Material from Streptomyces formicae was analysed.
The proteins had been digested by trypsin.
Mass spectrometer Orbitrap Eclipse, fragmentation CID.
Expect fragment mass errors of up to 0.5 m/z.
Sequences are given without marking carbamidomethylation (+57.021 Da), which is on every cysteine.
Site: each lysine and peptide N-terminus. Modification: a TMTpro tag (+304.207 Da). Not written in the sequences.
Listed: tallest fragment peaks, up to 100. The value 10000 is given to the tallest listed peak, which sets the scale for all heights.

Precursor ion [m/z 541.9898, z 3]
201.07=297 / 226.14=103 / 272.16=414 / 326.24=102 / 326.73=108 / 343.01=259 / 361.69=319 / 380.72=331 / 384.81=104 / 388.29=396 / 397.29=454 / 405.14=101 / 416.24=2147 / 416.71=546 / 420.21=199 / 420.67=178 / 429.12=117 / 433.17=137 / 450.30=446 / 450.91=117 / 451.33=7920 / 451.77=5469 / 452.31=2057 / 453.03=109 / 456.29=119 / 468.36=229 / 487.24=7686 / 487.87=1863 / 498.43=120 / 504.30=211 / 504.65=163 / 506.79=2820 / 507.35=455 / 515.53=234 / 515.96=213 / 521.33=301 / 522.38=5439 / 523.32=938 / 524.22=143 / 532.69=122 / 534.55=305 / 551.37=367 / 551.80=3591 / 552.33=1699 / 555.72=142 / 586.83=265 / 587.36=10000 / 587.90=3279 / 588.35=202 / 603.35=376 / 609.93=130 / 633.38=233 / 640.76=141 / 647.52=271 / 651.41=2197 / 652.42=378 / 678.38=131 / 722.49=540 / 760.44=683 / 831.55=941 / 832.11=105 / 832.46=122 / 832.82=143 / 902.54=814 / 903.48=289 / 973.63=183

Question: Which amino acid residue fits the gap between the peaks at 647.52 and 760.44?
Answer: They sit 112.92 apart, and that matches leucine or isoleucine (L/I) (residue mass 113.08).

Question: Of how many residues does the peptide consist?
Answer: Residue count: 10.

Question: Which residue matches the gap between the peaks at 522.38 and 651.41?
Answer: The gap comes to 129.03. The residue that fits is glutamate (E), residue mass 129.04.

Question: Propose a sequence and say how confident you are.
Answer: QDVLAAAEAK (prob. 99%)

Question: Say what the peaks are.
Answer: 361.69 -> y4²⁺; 388.29 -> y5-H2O²⁺; 397.29 -> y5²⁺; 416.24 -> b5²⁺; 451.33 -> y1; 451.77 -> b6²⁺; 487.24 -> b7²⁺; 504.30 -> y2-H2O; 522.38 -> y2; 523.32 -> y2 M+1; 551.80 -> b8²⁺; 587.36 -> b9²⁺; 633.38 -> y3-H2O; 647.52 -> b3; 651.41 -> y3; 652.42 -> y3 M+1; 722.49 -> y4; 760.44 -> b4; 831.55 -> b5; 902.54 -> b6; 903.48 -> b6 M+1

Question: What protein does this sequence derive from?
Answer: Dihydrolipoamide acetyltransferase component of pyruvate dehydrogenase complex (KY5_2166, A0A291Q6W9), residues 317 to 326.

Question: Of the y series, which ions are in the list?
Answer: y1, y2, y3, y4 and y5.